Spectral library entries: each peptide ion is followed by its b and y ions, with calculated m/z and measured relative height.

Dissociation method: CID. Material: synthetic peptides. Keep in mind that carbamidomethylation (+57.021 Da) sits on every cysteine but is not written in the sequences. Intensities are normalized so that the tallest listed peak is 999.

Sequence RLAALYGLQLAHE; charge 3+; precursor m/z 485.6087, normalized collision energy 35
143.063|29 y(2)²⁺
171.118|29 b(3)²⁺
206.637|14 b(4)²⁺
235.124|14 y(4)²⁺
263.179|29 b(5)²⁺
270.192|29 b(2)
285.119|637 y(2)
299.153|203 y(5)²⁺
341.230|72 b(3)
344.711|145 b(6)²⁺
355.695|116 y(6)²⁺
356.156|912 y(3)
373.221|550 b(7)²⁺
384.206|348 y(7)²⁺
412.267|174 b(4)
429.763|652 b(8)²⁺
465.738|463 y(8)²⁺
469.241|680 y(4)
493.793|232 b(9)²⁺
522.280|29 y(9)²⁺
525.351|449 b(5)
550.335|782 b(10)²⁺
557.798|29 y(10)²⁺
585.853|999 b(11)²⁺
593.317|29 y(11)²⁺
597.299|753 y(5)
649.859|58 y(12)²⁺
654.383|521 b(12)²⁺
688.414|492 b(6)
710.383|174 y(6)
745.436|536 b(7)
767.405|275 y(7)
858.520|101 b(8)
930.468|29 y(8)
986.578|29 b(9)

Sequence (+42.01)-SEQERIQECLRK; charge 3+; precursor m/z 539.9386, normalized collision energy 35
259.092|20 b(2)
288.668|90 y(4)²⁺
303.214|20 y(2)
336.651|20 b(5)²⁺
353.189|30 y(5)²⁺
387.151|20 b(3)
393.193|20 b(6)²⁺
416.298|60 y(3)
417.219|50 y(6)²⁺
457.222|10 b(7)²⁺
473.761|80 y(7)²⁺
516.194|40 b(4)
551.811|400 y(8)²⁺
576.329|160 y(4)
601.759|10 b(9)²⁺
616.332|509 y(9)²⁺
658.301|10 b(10)²⁺
672.295|340 b(5)
680.362|999 y(10)²⁺
705.371|280 y(5)
736.352|340 b(11)²⁺
744.883|529 y(11)²⁺
785.379|110 b(6)
833.430|100 y(6)
913.437|30 b(7)
946.514|20 y(7)
1042.480|30 b(8)

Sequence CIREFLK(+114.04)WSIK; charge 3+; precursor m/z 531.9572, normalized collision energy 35
215.615|60 b(3)²⁺
260.197|260 y(2)
267.158|20 y(4)²⁺
274.122|100 b(2)
280.136|30 b(4)²⁺
347.229|549 y(3)
353.671|200 b(5)²⁺
388.227|440 y(5)²⁺
410.213|180 b(6)²⁺
430.223|260 b(3)
444.769|370 y(6)²⁺
518.303|400 y(7)²⁺
531.282|10 b(7)²⁺
533.308|10 y(4)
559.266|230 b(4)
582.824|60 y(8)²⁺
624.321|350 b(8)²⁺
660.875|989 y(9)²⁺
667.837|230 b(9)²⁺
706.334|749 b(5)
717.417|110 y(10)²⁺
724.379|440 b(10)²⁺
775.446|959 y(5)
819.418|999 b(6)
888.530|110 y(6)
1035.599|10 y(7)
1061.556|50 b(7)

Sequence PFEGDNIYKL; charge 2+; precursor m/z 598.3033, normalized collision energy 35
245.128|320 b(2)
260.197|260 y(2)
374.171|240 b(3)
423.260|280 y(3)
431.193|50 b(4)
476.243|20 y(8)²⁺
532.756|240 b(9)²⁺
536.344|50 y(4)
546.219|380 b(5)
549.777|20 y(9)²⁺
650.387|280 y(5)
660.262|60 b(6)
765.414|70 y(6)
773.346|400 b(7)
822.436|490 y(7)
936.410|500 b(8)
951.478|999 y(8)
1064.505|130 b(9)
1098.547|250 y(9)

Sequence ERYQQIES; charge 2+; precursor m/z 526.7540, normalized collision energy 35
235.092|70 y(2)
286.151|30 b(2)
348.177|40 y(3)
353.169|20 b(5)²⁺
409.711|80 b(6)²⁺
449.214|10 b(3)
474.233|999 b(7)²⁺
476.235|40 y(4)
577.273|50 b(4)
705.331|100 b(5)
767.357|30 y(6)
818.416|280 b(6)
947.458|40 b(7)

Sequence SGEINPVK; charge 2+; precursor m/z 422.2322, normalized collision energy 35
145.061|270 b(2)
147.113|220 y(1)
229.142|30 y(4)²⁺
246.181|90 y(2)
274.103|490 b(3)
285.684|20 y(5)²⁺
343.234|529 y(3)
350.205|180 y(6)²⁺
378.716|160 y(7)²⁺
387.187|320 b(4)
457.277|549 y(4)
501.230|180 b(5)
570.361|999 y(5)
598.283|90 b(6)
697.352|270 b(7)
699.404|470 y(6)
756.425|90 y(7)

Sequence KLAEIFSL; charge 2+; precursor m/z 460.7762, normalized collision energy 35
132.102|36 y(1)
219.134|518 y(2)
242.186|48 b(2)
313.223|84 b(3)
351.713|12 b(6)²⁺
366.202|518 y(3)
395.229|169 b(7)²⁺
442.266|638 b(4)
479.286|217 y(4)
555.350|734 b(5)
608.329|84 y(5)
679.366|60 y(6)
702.419|999 b(6)
789.451|518 b(7)

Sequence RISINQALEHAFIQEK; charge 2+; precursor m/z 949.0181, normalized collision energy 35
404.214|50 y(3)
517.298|100 y(4)
664.366|110 y(5)
690.873|10 b(12)²⁺
714.367|40 y(12)²⁺
735.404|120 y(6)
747.415|20 b(13)²⁺
770.910|40 y(13)²⁺
811.444|10 b(14)²⁺
814.426|430 y(14)²⁺
870.968|999 y(15)²⁺
872.462|200 y(7)
875.965|100 b(15)²⁺
896.531|10 b(8)
1001.505|60 y(8)
1025.574|20 b(9)
1114.589|80 y(9)
1162.633|60 b(10)
1185.626|100 y(10)
1233.670|50 b(11)
1313.685|40 y(11)
1380.738|50 b(12)
1427.728|60 y(12)
1493.822|120 b(13)
1540.812|20 y(13)
1621.881|40 b(14)
1627.844|30 y(14)

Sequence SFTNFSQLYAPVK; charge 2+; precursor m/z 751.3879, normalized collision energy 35
235.108|30 b(2)
246.181|20 y(2)
336.155|40 b(3)
343.234|579 y(3)
414.271|999 y(4)
450.198|30 b(4)
577.334|450 y(5)
583.814|10 y(10)²⁺
597.267|220 b(5)
634.338|450 y(11)²⁺
684.299|30 b(6)
690.419|250 y(6)
707.872|30 y(12)²⁺
812.357|60 b(7)
818.477|150 y(7)
905.509|739 y(8)
925.441|190 b(8)
1052.578|260 y(9)
1088.505|490 b(9)
1159.542|390 b(10)
1166.620|150 y(10)
1267.668|160 y(11)
1355.663|130 b(12)